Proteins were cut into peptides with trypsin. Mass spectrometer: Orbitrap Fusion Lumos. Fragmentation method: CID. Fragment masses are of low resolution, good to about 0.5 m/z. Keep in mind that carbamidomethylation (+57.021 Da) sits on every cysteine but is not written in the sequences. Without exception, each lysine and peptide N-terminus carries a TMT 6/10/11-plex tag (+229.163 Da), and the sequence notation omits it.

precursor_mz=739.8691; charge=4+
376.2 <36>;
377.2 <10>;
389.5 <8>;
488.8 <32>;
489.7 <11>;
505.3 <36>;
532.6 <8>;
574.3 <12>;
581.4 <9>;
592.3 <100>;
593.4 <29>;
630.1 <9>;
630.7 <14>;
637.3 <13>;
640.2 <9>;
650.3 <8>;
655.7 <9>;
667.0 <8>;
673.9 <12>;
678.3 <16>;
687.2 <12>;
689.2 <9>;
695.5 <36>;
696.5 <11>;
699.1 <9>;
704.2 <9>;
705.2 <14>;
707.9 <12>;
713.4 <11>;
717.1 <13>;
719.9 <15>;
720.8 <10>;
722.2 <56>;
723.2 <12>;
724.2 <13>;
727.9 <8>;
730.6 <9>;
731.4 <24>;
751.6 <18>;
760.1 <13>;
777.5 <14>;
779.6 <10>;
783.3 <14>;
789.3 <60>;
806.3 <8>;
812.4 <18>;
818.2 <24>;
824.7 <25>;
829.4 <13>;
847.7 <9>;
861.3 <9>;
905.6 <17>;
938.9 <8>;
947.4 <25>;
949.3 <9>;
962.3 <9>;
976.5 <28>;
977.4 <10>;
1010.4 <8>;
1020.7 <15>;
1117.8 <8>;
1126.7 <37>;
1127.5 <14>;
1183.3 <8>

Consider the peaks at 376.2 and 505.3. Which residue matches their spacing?
It works out to 129.1, which fits glutamate (E) (residue mass 129.0).

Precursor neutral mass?
First m/z − 1.00728, then × 4: 2955.447 Da.

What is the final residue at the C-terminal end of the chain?
K, lysine.

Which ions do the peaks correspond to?
y(1) 376.2
y(2) 505.3
y(3) 592.3
y(6) 949.3
y(7)++ 532.6
y(10)++ 719.9
y(14)++ 962.3
b(4) 678.3
b(5) 777.5
b(6) 905.6
b(7) 976.5
b(7)++ 488.8
b(11)++ 695.5
b(12)++ 760.1
b(13)++ 824.7
b(18)++ 1126.7
b(19)++ 1183.3
y(3)-H2O 574.3
y(1) isotope 377.2
y(3) isotope 593.4
b(7) isotope 977.4

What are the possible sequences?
{"SLTFVQAGQDLEENMDEDISEK": "firm"}

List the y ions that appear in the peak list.
y1, y2, y3, y6, y7, y10 and y14.